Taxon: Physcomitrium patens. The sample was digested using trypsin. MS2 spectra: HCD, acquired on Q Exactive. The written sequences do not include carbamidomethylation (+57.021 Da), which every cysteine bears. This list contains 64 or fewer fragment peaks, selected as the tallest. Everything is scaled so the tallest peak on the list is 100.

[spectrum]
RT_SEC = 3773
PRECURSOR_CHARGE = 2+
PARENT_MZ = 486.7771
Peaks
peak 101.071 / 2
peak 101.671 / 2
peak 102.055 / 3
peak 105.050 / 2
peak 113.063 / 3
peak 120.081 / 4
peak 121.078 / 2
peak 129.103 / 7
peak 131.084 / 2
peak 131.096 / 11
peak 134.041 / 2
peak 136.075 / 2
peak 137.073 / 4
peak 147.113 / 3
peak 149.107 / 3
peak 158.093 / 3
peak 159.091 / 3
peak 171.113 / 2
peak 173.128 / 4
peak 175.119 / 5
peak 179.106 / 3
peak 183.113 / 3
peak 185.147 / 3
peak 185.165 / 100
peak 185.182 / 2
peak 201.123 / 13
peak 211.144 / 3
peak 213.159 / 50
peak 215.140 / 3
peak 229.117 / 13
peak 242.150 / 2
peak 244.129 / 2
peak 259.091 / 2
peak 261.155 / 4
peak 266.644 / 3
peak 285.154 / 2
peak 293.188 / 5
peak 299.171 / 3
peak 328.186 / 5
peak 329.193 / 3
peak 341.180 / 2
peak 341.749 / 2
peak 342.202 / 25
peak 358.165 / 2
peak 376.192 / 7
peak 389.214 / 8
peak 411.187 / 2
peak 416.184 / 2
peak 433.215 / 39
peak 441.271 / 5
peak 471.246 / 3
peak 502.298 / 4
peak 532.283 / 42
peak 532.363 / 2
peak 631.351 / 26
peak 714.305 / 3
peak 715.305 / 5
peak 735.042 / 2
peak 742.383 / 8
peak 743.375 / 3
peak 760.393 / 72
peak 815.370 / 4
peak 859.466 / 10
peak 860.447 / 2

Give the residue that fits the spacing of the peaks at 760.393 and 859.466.
The observed gap, 99.073, agrees with the residue mass of valine (V), 99.068.

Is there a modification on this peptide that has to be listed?
No reportable modification.

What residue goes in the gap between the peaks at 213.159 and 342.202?
The interval measures 129.043 and matches glutamate (E), residue mass 129.043.

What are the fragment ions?
175.119 y1+
376.192 y4+
433.215 y5+
532.283 y6+
266.644 y6++
631.351 y7+
760.393 y8+
859.466 y9+
213.159 b2+
342.202 b3+
441.271 b4+
158.093 y1-NH3+
416.184 y5-NH3+
742.383 y8-H2O+
743.375 y8-NH3+
185.165 a2+
201.123 int. VE-CO
229.117 int. VE
328.186 int. VEV
102.055 Imm-E

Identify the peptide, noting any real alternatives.
- IVEVVGGSGR: 99%

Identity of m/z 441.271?
The ion observed at m/z 441.271 is b4+. It represents the first 4 residues (IVEV), charge 1+.

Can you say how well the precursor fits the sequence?
Theory gives m/z 486.7773; the error is then -0.4 ppm.

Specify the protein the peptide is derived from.
NAD(P)-binding domain-containing protein (LOC112292593, A0A7I4F661), residues 655 to 664.